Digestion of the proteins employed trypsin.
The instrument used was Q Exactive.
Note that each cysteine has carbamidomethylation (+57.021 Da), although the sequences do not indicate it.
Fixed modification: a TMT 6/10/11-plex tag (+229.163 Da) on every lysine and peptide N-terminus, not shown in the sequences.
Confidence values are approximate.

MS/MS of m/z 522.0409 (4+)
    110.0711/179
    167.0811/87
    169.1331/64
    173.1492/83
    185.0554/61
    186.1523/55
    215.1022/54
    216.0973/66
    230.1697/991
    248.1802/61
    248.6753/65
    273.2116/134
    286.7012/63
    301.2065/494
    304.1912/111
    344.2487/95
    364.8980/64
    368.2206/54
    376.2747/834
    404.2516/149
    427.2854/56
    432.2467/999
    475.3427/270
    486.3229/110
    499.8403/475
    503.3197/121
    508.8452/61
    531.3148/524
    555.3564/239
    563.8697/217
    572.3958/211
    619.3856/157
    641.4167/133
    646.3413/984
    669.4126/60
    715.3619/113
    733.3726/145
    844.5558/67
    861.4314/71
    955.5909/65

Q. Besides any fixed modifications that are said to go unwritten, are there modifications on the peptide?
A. Yes, namely phosphorylation on S9.

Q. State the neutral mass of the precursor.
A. Multiplying (m/z − 1.00728) by 4 gives a neutral mass of 2084.134 Da.

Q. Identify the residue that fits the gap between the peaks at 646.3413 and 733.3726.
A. With a residue mass of 87.0320, serine (S) matches the gap of 87.0313.

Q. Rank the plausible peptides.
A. AMVDSQQKS[Phospho]PVK (prob. 0.99)

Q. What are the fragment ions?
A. 215.1022: int VD; 216.0973: int SQ; 230.1697: intact tag; 273.2116: a1; 286.7012: y3(2+); 301.2065: b1; 376.2747: y1; 404.2516: a2; 432.2467: b2; 475.3427: y2; 486.3229: int QK; 499.8403: y5-H3PO4(2+); 503.3197: a3; 531.3148: b3; 563.8697: y6-H3PO4(2+); 572.3958: y3; 641.4167: y4-H3PO4; 646.3413: b4; 715.3619: b5-H2O; 733.3726: b5; 861.4314: b6

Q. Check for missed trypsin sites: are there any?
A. 1, located after K8.

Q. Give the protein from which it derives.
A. Dystonin (DST, Q03001), residues 1374 to 1385.

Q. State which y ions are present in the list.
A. y1, y2 and y3.

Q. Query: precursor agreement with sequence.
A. Theoretical m/z 522.0400; mass error +1.7 ppm.